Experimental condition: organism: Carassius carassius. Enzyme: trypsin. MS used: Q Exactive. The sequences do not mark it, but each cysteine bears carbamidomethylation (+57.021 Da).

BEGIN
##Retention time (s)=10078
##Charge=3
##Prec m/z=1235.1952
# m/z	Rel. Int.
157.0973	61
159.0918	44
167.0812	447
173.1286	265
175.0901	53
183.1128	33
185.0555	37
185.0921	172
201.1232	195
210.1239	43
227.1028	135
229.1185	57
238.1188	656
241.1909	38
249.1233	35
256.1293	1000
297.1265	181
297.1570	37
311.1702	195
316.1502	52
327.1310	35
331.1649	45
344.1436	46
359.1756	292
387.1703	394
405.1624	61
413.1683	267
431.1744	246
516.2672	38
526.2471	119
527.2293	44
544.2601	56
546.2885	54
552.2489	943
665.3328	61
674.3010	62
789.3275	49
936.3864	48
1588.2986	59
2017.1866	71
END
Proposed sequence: SIDDLPEWNFDGSSTYQSEGSNSDMYLIPSAMF (60%)
Neutral mass: 3702.564 Da
Labelled peaks:
m/z 159.0918: W immonium
m/z 173.1286: a2
m/z 183.1128: b2-H2O
m/z 201.1232: b2
m/z 238.1188: int. PSA-H2O
m/z 256.1293: int. PSA
m/z 297.1265: y2
m/z 316.1502: b3
m/z 344.1436: int. IDD
m/z 387.1703: int. PSAM
m/z 413.1683: b4-H2O
m/z 431.1744: b4
m/z 516.2672: a5
m/z 526.2471: b5-H2O
m/z 544.2601: b5
m/z 552.2489: y5
m/z 665.3328: y6